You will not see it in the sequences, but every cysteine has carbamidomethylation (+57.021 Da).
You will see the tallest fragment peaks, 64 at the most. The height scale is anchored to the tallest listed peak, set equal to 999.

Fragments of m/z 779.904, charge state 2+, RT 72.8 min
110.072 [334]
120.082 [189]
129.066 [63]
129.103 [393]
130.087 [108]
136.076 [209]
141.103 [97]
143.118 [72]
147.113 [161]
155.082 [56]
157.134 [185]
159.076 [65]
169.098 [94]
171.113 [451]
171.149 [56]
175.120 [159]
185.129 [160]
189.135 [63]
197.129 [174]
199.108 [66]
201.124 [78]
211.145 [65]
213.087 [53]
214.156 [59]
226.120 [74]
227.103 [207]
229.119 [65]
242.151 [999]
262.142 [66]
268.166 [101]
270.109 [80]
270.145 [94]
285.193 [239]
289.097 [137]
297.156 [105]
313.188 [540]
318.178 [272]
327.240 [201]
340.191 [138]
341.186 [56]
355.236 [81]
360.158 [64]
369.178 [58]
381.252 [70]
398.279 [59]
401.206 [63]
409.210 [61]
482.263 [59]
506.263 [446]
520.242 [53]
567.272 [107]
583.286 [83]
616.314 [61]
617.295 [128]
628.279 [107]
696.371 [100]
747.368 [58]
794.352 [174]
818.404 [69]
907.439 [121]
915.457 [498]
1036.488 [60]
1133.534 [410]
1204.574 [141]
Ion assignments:
120.08 → immonium F
129.10 → y1-H2O
130.09 → y1-NH3
143.12 → a2
147.11 → y1
171.11 → b2
214.16 → a3
242.15 → b3
262.14 → y2
313.19 → GAIA internal
327.24 → a4
340.19 → PEI internal
355.24 → b4
360.16 → PFD internal
409.21 → y3
506.26 → y4
567.27 → y9²⁺
616.31 → y5-H2O
617.30 → y5-NH3
628.28 → PEICQ internal
794.35 → y6
907.44 → y7
1036.49 → y8
1133.53 → y9
1204.57 → y10
Sequence: LGAIAPEICQPFDK, probability 99%
Formula: C70H111N17O21S | Theoretical neutral mass: 1557.7861 Da | Explained intensity: 54% | Cleavages seen: 11 of 13 | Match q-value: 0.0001 | Order not fixed by the main ion series: L1-G2, C9-Q10

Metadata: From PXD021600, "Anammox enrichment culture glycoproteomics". The study covers Candidatus Kuenenia stuttgartensis and Candidatus Brocadia sapporoensis. The study characterises the surface-layer protein glycosylation of anammox bacteria, mainly Ca. Kuenenia stuttgartiensis, using a new untargeted glycoproteomics approach that bins glycan masses from high-resolution shotgun proteomics data. Enrichment culture biomass and a gel-isolated putative surface-layer protein of Ca. Brocadia sapporoensis were analysed. Conditions of this sample: material: enrichment culture biomass. Digestion was done with trypsin. Note that the data were acquired on Q Exactive with HCD fragmentation.